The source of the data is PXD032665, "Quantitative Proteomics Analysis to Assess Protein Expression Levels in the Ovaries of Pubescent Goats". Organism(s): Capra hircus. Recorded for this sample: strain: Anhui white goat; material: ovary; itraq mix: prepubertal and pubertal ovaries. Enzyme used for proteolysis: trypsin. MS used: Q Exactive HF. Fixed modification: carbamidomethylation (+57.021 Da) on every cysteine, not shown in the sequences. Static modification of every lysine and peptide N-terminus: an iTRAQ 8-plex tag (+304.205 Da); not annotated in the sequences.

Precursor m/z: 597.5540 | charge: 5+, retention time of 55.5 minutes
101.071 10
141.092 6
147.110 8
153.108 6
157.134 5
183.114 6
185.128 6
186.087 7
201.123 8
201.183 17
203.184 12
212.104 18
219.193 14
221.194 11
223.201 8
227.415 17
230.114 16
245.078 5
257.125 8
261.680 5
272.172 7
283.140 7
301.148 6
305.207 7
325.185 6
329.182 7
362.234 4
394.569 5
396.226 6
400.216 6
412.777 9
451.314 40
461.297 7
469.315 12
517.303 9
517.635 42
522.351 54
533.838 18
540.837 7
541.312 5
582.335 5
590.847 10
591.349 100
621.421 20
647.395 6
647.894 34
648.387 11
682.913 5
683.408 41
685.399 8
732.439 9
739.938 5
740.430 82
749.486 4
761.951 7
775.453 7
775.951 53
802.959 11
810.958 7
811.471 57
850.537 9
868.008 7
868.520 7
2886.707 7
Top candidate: SKLEDIANAALAASAVTQVAK
Match confidence: almost certain, 99%
Calculated mass: 2982.7482 Da; Intensity explained: 68%; Bonds covered: 15 of 20; Source protein: Sec1 family domain-containing protein 1 (SCFD1, A0A452FXC0); Residues: 124-144; Organism: Capra hircus; Observed mass: 2982.734 Da; Residues the ladder does not order: S1-K2, A12-V16
Peaks accounted for:
- 101.07: immonium Q
- 157.13: internal-IA-CO
- 185.13: internal-IA
- 186.09: internal-AN
- 201.12: internal-VT
- 212.10: internal-TQ-H2O
- 230.11: internal-TQ
- 245.08: internal-ED
- 257.13: internal-ANA
- 261.68: y2++
- 301.15: internal-AASA
- 329.18: internal-VTQ
- 400.22: internal-AVTQ
- 412.78: b2++
- 451.31: y1
- 469.32: b3++
- 522.35: y2
- 533.84: b4++
- 591.35: b5++
- 621.42: y3
- 647.89: b6++
- 683.41: b7++
- 740.43: b8++
- 749.49: y4
- 775.95: b9++
- 802.96: b10-NH3++
- 811.47: b10++
- 850.54: y5
- 868.01: b11++